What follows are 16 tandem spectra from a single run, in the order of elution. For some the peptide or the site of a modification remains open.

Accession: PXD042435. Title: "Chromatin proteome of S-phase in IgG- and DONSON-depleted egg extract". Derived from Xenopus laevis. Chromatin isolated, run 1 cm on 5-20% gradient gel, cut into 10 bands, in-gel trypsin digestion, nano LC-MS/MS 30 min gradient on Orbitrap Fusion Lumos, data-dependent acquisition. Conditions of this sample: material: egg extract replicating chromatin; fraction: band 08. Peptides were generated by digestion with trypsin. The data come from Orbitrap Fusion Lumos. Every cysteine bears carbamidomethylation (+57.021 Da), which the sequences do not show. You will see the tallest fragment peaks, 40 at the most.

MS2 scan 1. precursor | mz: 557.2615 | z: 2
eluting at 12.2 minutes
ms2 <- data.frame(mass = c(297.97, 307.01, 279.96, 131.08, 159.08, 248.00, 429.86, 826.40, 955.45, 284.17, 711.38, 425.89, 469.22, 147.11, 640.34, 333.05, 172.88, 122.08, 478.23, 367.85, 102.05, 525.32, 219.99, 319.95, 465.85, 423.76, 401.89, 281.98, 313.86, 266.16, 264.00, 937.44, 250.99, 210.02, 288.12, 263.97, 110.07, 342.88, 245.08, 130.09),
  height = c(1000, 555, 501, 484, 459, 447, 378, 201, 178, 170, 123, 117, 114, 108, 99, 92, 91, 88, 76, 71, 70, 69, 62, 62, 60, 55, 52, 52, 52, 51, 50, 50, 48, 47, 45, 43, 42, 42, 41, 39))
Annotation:
- y1, 147.11
- y2, 284.17
- y4, 525.32
- y5, 640.34
- y6, 711.38
- y7, 826.40
- y8, 955.45
- y8²⁺, 478.23
- b2, 159.08
- b3, 288.12
- y1-NH3, 130.09
- y2-H2O, 266.16
- y8-H2O, 937.44
- y8-H2O²⁺, 469.22
- a2, 131.08
- E immonium, 102.05
- H immonium, 110.07
Candidate peptides: {"SAEDADQLHK": 0.99}
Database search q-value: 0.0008

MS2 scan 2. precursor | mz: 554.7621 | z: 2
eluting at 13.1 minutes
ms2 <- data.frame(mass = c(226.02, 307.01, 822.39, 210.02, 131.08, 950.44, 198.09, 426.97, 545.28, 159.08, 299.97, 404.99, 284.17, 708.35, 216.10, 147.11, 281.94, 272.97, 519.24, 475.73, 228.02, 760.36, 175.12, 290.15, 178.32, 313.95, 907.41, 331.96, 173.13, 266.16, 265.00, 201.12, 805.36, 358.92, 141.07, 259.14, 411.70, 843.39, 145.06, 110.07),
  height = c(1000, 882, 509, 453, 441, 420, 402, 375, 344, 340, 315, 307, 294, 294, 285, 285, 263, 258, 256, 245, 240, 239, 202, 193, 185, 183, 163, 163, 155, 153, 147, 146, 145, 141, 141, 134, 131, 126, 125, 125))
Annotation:
- y1, 147.11
- y2, 284.17
- y4, 545.28
- y5, 708.35
- y6, 822.39
- y6²⁺, 411.70
- y8, 950.44
- y8²⁺, 475.73
- y9²⁺, 519.24
- b2, 159.08
- b3, 216.10
- y2-H2O, 266.16
- y6-NH3, 805.36
- b2-H2O, 141.07
- b3-H2O, 198.09
- a2, 131.08
- SG internal, 145.06
- H immonium, 110.07
Candidate peptides: {"ASGANYNFHK": 0.99}
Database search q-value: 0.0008

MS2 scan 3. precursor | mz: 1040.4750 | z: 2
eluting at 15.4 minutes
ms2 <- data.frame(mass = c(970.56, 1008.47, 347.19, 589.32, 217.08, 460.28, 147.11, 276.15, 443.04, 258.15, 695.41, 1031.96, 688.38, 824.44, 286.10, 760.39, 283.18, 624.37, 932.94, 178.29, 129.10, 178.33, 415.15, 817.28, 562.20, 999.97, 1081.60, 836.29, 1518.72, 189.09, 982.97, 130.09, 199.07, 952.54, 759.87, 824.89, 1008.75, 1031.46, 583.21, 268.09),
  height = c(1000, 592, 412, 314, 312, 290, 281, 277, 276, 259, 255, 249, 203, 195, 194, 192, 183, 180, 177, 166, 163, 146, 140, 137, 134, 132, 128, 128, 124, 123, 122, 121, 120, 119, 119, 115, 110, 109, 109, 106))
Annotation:
- y1, 147.11
- y2, 276.15
- y3, 347.19
- y4, 460.28
- y5, 589.32
- y6, 688.38
- y9, 970.56
- y14, 1518.72
- y14²⁺, 759.87
- y18²⁺, 982.97
- b2, 217.08
- b5, 562.20
- y1-H2O, 129.10
- y1-NH3, 130.09
- y2-H2O, 258.15
- y9-H2O, 952.54
- y10-NH3, 1081.60
- b2-H2O, 199.07
- b3-H2O, 286.10
- b4-H2O, 415.15
- b8-H2O, 817.28
- a2, 189.09
- prec-CH4SO²⁺, 1008.47
- prec-H2O²⁺, 1031.46
- prec-NH3²⁺, 1031.96
- PGK internal, 283.18
- PGKVEL internal, 624.37
Candidate peptides: {"DTSEEGSEM(ox)QPGKVELAEK": 0.99}
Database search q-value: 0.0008

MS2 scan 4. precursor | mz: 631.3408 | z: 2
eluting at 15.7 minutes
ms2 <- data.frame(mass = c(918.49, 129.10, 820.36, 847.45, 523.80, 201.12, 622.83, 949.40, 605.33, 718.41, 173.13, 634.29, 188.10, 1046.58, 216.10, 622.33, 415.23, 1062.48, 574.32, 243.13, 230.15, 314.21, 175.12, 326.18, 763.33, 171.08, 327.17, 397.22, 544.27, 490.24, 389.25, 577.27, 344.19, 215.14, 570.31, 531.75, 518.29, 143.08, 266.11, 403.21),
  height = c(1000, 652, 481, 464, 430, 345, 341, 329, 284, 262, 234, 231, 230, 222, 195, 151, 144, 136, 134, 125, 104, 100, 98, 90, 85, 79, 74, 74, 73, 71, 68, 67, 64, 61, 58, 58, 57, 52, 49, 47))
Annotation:
- y1, 175.12
- y3, 389.25
- y4, 518.29
- y5, 605.33
- y6, 718.41
- y7, 847.45
- y8, 918.49
- y9, 1046.58
- y9²⁺, 523.80
- y10²⁺, 574.32
- b2, 216.10
- b3, 344.19
- b4, 415.23
- b5, 544.27
- b3-H2O, 326.18
- b3-NH3, 327.17
- b4-H2O, 397.22
- a2, 188.10
- prec-H2O²⁺, 622.33
- prec-NH3²⁺, 622.83
- LT internal, 215.14
- TK internal, 230.15
- EI internal, 243.13
Candidate peptides: {"NTKAEISELTR": 0.99}
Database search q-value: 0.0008; Protein match: Keratin, type II cytoskeletal 8 (krt8.L, A0A974DRN8)
Likely interfering peptide: SLLEGEGSSGGGGR, charge 2, m/z 631.80; its peaks: b2 201.12, b3 314.21, y5 403.21, y6 490.24, y7 577.27, y8 634.29, y9 763.33, y10 820.36, y11 949.40, y12 1062.48

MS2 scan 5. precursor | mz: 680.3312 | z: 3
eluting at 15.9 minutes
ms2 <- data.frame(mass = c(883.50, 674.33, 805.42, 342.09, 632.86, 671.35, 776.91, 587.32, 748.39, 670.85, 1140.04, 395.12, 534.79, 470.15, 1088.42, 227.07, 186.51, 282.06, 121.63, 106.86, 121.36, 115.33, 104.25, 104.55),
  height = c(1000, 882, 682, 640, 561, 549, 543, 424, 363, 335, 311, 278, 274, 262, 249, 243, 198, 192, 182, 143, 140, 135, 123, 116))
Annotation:
- y5, 587.32
- y8, 883.50
- y11²⁺, 534.79
- y13²⁺, 632.86
- y16²⁺, 748.39
- y17²⁺, 776.91
- y18²⁺, 805.42
- b2-NH3, 227.07
- b3-NH3, 342.09
- b5-NH3, 470.15
- prec-H2O³⁺, 674.33
Candidate peptides: {"QDDAGGGSSPVGGAPAKPDISR": 0.90}
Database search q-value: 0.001

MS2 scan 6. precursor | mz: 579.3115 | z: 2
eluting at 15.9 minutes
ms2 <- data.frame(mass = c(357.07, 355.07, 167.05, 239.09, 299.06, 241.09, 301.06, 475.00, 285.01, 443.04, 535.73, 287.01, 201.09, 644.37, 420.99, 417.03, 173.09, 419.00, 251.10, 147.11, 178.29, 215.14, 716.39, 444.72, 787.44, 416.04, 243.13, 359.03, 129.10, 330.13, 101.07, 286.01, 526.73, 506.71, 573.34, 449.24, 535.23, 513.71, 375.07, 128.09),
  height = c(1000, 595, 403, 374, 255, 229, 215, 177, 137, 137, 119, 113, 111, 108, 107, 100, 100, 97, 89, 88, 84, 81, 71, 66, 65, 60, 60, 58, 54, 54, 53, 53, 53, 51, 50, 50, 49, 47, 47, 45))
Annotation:
- y1, 147.11
- y5, 573.34
- y6, 644.37
- b2, 201.09
- b3, 330.13
- y1-H2O, 129.10
- a2, 173.09
- Q immonium, 101.07
Candidate peptides: {"AEEALAAVQQK": 0.90}
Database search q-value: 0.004

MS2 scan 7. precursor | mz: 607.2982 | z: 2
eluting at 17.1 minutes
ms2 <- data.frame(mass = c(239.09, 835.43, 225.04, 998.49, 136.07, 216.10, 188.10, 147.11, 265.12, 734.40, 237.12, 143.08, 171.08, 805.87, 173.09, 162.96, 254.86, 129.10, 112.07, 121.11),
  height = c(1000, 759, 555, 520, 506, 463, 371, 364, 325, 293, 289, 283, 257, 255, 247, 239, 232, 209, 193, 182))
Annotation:
- y1, 147.11
- y6, 734.40
- y7, 835.43
- y8, 998.49
- b2, 216.10
- y1-H2O, 129.10
- a2, 188.10
- TY-CO internal, 237.12
- TY internal, 265.12
- Y immonium, 136.07
Candidate peptides: {"NTYTNCSLIK": 0.90}
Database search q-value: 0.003

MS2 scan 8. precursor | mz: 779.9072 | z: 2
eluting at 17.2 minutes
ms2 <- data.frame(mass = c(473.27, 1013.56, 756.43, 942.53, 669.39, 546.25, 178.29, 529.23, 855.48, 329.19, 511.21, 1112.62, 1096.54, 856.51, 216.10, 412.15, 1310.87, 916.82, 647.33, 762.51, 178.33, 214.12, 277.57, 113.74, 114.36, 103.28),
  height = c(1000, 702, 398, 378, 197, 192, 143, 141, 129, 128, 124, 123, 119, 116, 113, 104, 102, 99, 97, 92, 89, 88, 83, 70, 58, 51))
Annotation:
- y5, 473.27
- y7, 669.39
- y8, 756.43
- y9, 855.48
- y10, 942.53
- y11, 1013.56
- y12, 1112.62
- b6, 546.25
- b6-NH3, 529.23
- NV internal, 214.12
- TN internal, 216.10
Candidate peptides: {"SGSTNVASVSPVPAGTK": 0.90}
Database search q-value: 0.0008

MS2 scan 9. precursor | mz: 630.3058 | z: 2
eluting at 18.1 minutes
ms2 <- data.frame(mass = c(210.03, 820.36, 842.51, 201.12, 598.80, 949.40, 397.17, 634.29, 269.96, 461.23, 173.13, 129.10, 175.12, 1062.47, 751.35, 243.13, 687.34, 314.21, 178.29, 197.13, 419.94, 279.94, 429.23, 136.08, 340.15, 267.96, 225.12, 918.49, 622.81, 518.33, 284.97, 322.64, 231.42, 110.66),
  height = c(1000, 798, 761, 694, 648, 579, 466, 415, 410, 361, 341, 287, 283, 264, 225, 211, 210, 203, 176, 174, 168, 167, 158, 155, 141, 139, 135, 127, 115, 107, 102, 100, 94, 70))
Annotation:
- y1, 175.12
- b2, 225.12
- b3, 340.15
- b4, 397.17
- b9-NH3²⁺, 461.23
- a2, 197.13
Candidate peptides: {"(pyro)-QLDGLGQDKM(ox)R": 0.90}
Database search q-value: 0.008

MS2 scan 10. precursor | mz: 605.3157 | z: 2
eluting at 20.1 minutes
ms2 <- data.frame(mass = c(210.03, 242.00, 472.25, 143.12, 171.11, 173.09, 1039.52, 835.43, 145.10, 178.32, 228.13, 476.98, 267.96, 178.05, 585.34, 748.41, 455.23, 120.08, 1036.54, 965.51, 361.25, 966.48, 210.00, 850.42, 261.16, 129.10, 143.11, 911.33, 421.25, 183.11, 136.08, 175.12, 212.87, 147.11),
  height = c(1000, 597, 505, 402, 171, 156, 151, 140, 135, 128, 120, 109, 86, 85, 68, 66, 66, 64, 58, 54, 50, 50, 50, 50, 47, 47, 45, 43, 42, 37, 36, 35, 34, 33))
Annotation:
- y1, 147.11
- y2, 261.16
- y4, 472.25
- y5, 585.34
- y6, 748.41
- y9, 1039.52
- b2, 171.11
- b3, 228.13
- b8, 835.43
- y1-H2O, 129.10
- y4-NH3, 455.23
- a2, 143.12
- F immonium, 120.08
- Y immonium, 136.08
Candidate peptides: {"AVGFSYIPNNK": 0.99}
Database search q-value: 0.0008

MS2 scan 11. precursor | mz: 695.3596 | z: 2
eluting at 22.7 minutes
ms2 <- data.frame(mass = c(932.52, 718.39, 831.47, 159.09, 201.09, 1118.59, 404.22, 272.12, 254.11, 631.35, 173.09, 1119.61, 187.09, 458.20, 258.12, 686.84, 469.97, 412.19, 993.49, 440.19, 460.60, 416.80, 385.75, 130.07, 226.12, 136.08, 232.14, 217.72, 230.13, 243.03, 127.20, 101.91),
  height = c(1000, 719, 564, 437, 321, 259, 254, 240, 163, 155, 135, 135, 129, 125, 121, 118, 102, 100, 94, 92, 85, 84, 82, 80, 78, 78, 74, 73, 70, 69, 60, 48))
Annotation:
- y2, 232.14
- y4, 404.22
- y6, 631.35
- y7, 718.39
- y8, 831.47
- y9, 932.52
- y10, 1118.59
- b2, 201.09
- b3, 272.12
- b4, 458.20
- b3-H2O, 254.11
- b4-H2O, 440.19
- a2, 173.09
- prec-NH3²⁺, 686.84
- AW-CO internal, 230.13
- AW internal, 258.12
- W immonium, 159.09
Candidate peptides: {"EAAWTLSNITAGR": 0.99}
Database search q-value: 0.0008

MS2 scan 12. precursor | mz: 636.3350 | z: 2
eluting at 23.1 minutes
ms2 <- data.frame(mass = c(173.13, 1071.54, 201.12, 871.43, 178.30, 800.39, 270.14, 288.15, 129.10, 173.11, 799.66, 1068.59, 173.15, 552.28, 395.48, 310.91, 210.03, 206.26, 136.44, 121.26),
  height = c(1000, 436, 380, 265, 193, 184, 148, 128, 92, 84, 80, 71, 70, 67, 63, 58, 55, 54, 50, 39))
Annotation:
- y7, 800.39
- y8, 871.43
- y10, 1071.54
- b2, 201.12
- b3, 288.15
- y1-H2O, 129.10
- b3-H2O, 270.14
- a2, 173.13
Candidate peptides: {"TVSIATFSFGNK": 0.90}
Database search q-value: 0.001

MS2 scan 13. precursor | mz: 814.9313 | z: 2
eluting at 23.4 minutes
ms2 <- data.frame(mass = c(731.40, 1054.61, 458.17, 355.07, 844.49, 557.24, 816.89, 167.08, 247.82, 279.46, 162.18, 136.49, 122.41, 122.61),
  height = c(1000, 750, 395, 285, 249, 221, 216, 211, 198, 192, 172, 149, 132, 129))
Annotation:
- y7, 731.40
- y8, 844.49
- y10, 1054.61
- b4-H2O, 458.17
- b5-H2O, 557.24
Candidate peptides: {"QMTDVPLIPASDTLK": 0.60, "something unlisted": 0.40}

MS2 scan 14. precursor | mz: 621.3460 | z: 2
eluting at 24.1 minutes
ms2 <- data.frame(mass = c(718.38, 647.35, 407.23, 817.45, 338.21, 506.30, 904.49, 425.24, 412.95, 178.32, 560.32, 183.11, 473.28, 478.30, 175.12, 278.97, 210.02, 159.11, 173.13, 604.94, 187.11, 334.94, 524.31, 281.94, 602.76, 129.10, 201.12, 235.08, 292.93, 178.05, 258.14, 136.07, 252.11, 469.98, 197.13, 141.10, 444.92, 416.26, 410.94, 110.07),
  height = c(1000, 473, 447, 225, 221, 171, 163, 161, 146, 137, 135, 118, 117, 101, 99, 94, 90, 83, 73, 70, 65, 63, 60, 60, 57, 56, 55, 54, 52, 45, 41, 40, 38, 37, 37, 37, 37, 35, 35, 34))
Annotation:
- y1, 175.12
- y3, 416.26
- y4, 473.28
- y5, 560.32
- y6, 647.35
- y7, 718.38
- y8, 817.45
- y9, 904.49
- b3, 338.21
- b4, 425.24
- b5, 524.31
- b4-H2O, 407.23
- b5-H2O, 506.30
- a2, 197.13
- SV-CO internal, 159.11
- LS-CO internal, 173.13
- LS-H2O internal, 183.11
- SV internal, 187.11
- LS internal, 201.12
- SVA internal, 258.14
Candidate peptides: {"(pyro)-QLLSVASSGLQR": 0.99}
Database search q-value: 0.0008

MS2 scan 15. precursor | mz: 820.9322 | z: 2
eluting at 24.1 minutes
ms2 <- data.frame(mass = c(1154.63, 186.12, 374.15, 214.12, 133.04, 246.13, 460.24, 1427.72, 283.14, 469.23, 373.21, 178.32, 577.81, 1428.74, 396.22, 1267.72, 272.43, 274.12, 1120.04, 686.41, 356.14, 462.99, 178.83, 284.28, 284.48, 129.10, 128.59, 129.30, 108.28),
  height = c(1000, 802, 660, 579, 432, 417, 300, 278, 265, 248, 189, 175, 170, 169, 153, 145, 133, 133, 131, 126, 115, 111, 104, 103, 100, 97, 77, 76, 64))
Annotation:
- y3, 373.21
- y4, 460.24
- y6, 686.41
- y10, 1154.63
- y10²⁺, 577.81
- y11, 1267.72
- b2, 214.12
- b3, 374.15
- y1-H2O, 129.10
- b3-H2O, 356.14
- a2, 186.12
- CL-CO internal, 246.13
- CL internal, 274.12
- LPEE internal, 469.23
- C(cam) immonium, 133.04
Candidate peptides: {"NVCLPEELILSPEK": 0.90}
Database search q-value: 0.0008

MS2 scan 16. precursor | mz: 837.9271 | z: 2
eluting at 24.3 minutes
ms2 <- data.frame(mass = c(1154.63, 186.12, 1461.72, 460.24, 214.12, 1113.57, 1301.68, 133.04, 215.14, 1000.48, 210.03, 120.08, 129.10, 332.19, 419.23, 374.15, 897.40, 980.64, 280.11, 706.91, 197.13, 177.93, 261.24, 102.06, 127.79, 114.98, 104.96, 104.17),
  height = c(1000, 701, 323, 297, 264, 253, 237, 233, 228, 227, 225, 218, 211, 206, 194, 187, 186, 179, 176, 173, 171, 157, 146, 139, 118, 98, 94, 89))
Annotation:
- y4, 460.24
- y10, 1154.63
- y11, 1301.68
- y12, 1461.72
- b2, 214.12
- b3, 374.15
- y1-H2O, 129.10
- a2, 186.12
- E immonium, 102.06
- F immonium, 120.08
- C(cam) immonium, 133.04
Candidate peptides: {"NVCFPEELILSPEK": 0.90}
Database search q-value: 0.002